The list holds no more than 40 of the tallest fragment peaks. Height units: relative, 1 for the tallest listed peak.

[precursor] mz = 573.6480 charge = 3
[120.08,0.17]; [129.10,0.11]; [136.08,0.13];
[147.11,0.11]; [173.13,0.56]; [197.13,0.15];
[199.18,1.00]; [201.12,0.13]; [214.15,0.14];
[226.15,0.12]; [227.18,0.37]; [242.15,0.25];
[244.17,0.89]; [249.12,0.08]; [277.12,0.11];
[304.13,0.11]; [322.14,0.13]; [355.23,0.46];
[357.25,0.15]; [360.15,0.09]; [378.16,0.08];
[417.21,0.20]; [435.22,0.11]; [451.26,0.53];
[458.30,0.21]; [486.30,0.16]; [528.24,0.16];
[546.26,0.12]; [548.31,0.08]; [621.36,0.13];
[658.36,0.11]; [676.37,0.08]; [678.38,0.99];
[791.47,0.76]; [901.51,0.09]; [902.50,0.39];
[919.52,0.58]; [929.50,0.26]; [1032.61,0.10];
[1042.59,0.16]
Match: SIFETVISVEQPNKK
Reliability: high
Runners-up: none
Chemical formula: C77H127N19O25 | Calculated mass: 1717.9251 Da | Cleavages seen: 5 of 14 | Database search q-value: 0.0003 | Taxon: Segatella baroniae | Measured neutral mass: 1717.922 Da
Identified fragments:
  120.08 immonium F
  129.10 y1-H2O
  147.11 y1
  173.13 a2
  201.12 b2
  486.30 y4
  929.50 y8
  1042.59 y9
Likely co-fragmented peptide: LLQIGYTLPK (2+, m/z 573.35): b2 227.18, y2 244.17, b3 355.23, y3 357.25, y4 458.30, y5 621.36, y6 678.38, y7 791.47, y8 919.52, y9 1032.61

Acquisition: Organism(s): Segatella baroniae B14. Sample details: strain: B14; material: cells; medium: M2-B. The enzyme used for digestion was trypsin. Mass spectrometer Q Exactive HF, fragmentation HCD.